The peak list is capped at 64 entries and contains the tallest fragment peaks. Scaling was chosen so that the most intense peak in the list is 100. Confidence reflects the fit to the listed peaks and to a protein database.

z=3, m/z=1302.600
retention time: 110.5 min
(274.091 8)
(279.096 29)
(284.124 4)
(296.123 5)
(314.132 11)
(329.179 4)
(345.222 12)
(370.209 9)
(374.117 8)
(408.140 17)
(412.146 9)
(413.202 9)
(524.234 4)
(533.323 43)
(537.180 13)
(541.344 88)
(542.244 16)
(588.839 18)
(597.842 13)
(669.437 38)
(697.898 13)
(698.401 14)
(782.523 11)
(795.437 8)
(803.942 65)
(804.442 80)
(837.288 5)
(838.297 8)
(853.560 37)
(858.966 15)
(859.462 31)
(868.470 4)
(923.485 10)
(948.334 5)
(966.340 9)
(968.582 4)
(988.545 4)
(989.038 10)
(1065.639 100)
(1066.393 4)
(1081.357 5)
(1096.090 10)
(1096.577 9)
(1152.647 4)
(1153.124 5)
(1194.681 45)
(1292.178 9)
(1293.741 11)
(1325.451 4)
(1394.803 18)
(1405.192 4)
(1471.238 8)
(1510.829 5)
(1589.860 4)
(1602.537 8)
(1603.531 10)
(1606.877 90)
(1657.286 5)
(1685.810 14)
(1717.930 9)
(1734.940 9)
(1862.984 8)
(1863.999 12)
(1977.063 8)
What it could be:
1. YDEEGGGEEDQDYDLSQLQQPDTVEPDAIKPVGIR (99%)
Elemental formula: C166H253N43O66
Explained intensity: 90%
Bond coverage: 22 of 34
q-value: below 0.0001
Source protein: Cadherin-2 (Cdh2, P15116)
Protein's organism: Mus musculus
Neutral mass: 3904.778 Da
Order taken from the database: Y1-D2, G5-E8, Q11-D14, S16-Q17, P21-D22, P31-V32, G33-R35
Peak identities: 345.222 = y3; 541.344 = y5; 669.437 = y6; 782.523 = y7; 853.560 = y8; 968.582 = y9; 1065.639 = y10; 533.323 = y10++; 1194.681 = y11; 597.842 = y11++; 1293.741 = y12; 1394.803 = y13; 697.898 = y13++; 1606.877 = y15; 803.942 = y15++; 1734.940 = y16; 1862.984 = y17; 988.545 = y18++; 1096.090 = y20++; 1152.647 = y21++; 279.096 = b2; 408.140 = b3; 537.180 = b4; 837.288 = b8; 966.340 = b9; 1081.357 = b10; 1602.537 = b14; 588.839 = y11-H2O++; 1589.860 = y15-NH3; 795.437 = y15-NH3++; 1717.930 = y16-NH3; 858.966 = y16-H2O++; 859.462 = y16-NH3++; 923.485 = y17-NH3++; 948.334 = b9-H2O; 284.124 = internal-PDA; 296.123 = internal-PDT-H2O; 314.132 = internal-PDT; 329.179 = internal-LSQ; 370.209 = internal-QLQ; 374.117 = internal-DEE; 413.202 = internal-PDTV; 542.244 = internal-PDTVE; 698.401 = y13++ 13C; 804.442 = y15++ 13C; 989.038 = y18++ 13C; 1603.531 = b14 13C; 1863.999 = y17 13C

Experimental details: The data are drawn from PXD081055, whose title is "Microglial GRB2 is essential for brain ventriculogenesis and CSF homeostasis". Derived from Mus musculus. Experimental condition: material: whole brain; genotype: microglia-specific Grb2 knockout (Cx3cr1-Cre Grb2 fl/fl); health: hydrocephalus. The digest was prepared with trypsin. Data were collected with HCD fragmentation on Q Exactive Plus.